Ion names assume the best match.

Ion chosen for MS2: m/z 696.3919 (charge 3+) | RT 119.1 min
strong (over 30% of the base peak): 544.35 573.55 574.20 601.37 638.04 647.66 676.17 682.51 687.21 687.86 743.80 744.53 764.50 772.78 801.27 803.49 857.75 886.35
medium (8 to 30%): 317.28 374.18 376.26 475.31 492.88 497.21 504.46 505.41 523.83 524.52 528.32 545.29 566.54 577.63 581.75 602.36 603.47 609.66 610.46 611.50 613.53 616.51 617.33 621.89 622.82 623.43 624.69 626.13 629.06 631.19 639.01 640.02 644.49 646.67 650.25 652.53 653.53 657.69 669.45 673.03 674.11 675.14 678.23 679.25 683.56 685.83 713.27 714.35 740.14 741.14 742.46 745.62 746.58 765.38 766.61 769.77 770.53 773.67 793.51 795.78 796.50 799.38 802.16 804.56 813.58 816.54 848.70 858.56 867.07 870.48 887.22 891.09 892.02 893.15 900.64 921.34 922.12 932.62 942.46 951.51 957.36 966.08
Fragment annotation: 317.28 (y3+), 374.18 (y4+), 544.35 (y6+), 573.55 (b9++), 601.37 (y7+), 602.36 (y7+ isotope), 616.51 (b4+), 638.04 (b10++), 687.86 (b11++), 714.35 (y8+), 743.80 (b12++), 770.53 (b6+), 772.78 (b13++), 801.27 (b14++), 813.58 (y9+), 857.75 (b15++), 886.35 (b16++), 942.46 (y10+)
First choice: [TMT6plex]-LAMAGPEFVEVIGGLGAAR
Certainty: very likely
Mods: a TMT 6/10/11-plex tag on the N-terminus
Elemental formula: C91[13C]4H156N23[15N]O26S
Calculated monoisotopic mass: 2086.1448 Da
Error: +4.3 ppm
Explained intensity: 32%
Cleavages seen: 10 of 18
From protein: Mitochondrial inner membrane m-AAA protease component paraplegin (Spg7, Q3ULF4)
Peptide ends: one end was not made by the enzyme

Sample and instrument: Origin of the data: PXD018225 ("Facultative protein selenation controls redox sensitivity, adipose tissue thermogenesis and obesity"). Origin (species): Mus musculus. The protein sample was treated with trypsin for digestion. Spectra from LTQ Orbitrap Velos, fragmentation method CID. Low-resolution MS/MS; allow 0.5 m/z on fragment masses.